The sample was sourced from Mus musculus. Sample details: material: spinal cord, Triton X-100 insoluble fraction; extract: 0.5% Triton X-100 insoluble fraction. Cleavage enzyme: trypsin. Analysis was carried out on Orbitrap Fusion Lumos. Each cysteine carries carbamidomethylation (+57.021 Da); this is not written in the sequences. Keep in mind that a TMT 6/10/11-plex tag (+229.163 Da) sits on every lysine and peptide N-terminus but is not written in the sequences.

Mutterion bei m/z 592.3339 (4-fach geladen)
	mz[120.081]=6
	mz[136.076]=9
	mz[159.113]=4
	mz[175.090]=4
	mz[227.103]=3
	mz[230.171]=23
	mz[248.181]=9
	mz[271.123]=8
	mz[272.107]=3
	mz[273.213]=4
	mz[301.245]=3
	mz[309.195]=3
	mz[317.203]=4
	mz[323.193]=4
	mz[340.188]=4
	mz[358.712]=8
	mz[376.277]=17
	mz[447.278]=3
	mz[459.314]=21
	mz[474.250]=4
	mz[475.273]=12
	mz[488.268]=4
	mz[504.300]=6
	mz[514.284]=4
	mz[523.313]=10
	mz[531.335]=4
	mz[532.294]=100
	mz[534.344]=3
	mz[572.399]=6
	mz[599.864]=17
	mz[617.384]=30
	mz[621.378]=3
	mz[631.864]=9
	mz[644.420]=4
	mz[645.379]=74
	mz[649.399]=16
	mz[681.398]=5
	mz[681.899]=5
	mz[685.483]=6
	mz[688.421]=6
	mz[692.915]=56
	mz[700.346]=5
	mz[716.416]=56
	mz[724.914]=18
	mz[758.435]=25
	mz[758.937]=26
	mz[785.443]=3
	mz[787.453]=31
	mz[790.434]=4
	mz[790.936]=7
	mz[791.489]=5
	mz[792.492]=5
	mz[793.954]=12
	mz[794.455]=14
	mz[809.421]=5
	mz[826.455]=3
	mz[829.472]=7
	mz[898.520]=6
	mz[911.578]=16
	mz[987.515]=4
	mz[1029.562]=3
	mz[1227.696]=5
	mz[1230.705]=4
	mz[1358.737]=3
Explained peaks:
m/z 227.103: PE internal
m/z 230.171: intact tag
m/z 317.203: b1
m/z 340.188: PEL internal
m/z 376.277: y1
m/z 447.278: a3
m/z 459.314: y2-CH4SO
m/z 474.250: SVMR internal
m/z 475.273: b3
m/z 504.300: a4
m/z 514.284: b4-H2O
m/z 523.313: y2
m/z 532.294: b4
m/z 572.399: y3-CH4SO
m/z 599.864: y8-CH4SO^2
m/z 617.384: a5
m/z 631.864: y8^2
m/z 645.379: b5
m/z 649.399: y9-CH4SO^2
m/z 681.398: y9^2
m/z 681.899: y9^2 iso1
m/z 685.483: y4-CH4SO
m/z 688.421: a6
m/z 692.915: y10-CH4SO^2
m/z 716.416: b6
m/z 724.914: y10^2
m/z 758.435: y11-CH4SO^2
m/z 758.937: y11-CH4SO^2 iso1
m/z 787.453: b7
m/z 790.434: y11^2
m/z 790.936: y11^2 iso1
m/z 809.421: b14^2
m/z 911.578: y6-CH4SO
m/z 987.515: b9-H2O
Candidate: SGTGIAAMSVMRPELIM[Oxidation]K (confidence 0.99)
Molecular formula: C96[13C]8H182N24[15N]2O29S3; Calculated monoisotopic mass: 2365.2937 Da; Explained intensity: 80%; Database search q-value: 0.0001; From protein: V-type proton ATPase 16 kDa proteolipid subunit c (Atp6v0c, P63082); Protein positions: 37-54; Organism: Mus musculus; Observed mass: 2365.306 Da; Stretches of unproven order: G2-T3, M11-E14